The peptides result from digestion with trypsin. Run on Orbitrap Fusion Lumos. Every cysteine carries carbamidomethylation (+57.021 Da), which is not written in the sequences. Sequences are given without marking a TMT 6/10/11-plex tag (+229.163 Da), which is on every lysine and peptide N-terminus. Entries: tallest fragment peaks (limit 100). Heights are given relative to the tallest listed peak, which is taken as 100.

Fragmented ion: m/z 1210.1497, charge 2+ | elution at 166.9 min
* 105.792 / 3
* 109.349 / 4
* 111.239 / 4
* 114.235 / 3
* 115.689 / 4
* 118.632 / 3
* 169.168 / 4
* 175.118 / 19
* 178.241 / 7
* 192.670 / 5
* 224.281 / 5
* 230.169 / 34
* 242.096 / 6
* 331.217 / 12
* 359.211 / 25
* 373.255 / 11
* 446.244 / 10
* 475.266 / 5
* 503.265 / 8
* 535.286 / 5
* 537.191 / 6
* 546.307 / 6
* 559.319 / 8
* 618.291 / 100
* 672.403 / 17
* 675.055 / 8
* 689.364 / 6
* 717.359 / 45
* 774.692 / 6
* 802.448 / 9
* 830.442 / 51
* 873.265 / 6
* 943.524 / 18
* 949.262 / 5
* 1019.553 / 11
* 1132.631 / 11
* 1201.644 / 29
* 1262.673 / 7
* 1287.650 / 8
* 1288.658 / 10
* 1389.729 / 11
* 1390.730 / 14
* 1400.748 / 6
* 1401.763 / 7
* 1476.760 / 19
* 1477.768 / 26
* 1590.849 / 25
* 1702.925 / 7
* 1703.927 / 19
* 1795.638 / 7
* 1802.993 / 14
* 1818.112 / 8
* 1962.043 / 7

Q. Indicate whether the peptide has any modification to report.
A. None to report.

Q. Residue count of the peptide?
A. Number of residues: 21.

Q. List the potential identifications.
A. ESGDVLLSGAEIFAELGEVVR
Match probability: 0.99

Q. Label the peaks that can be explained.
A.
  175.12 y1
  373.26 y3
  559.32 y5
  672.40 y6
  1019.55 y9
  1132.63 y10
  1389.73 y13
  1476.76 y14
  1702.93 y16
  359.21 b1
  446.24 b2
  503.27 b3
  618.29 b4
  717.36 b5
  830.44 b6
  943.52 b7
  1287.65 b11
  1400.75 b12
  331.22 a1
  475.27 a3
  689.36 a5
  802.45 a6
  1201.64 precursor-NH3++
  230.17 tag ion
  1288.66 b11 M+1
  1390.73 y13 M+1
  1401.76 b12 M+1
  1477.77 y14 M+1

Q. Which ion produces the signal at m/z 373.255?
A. Assignment for m/z 373.255: y3, i.e. the last 3 residues (VVR), charge 1+.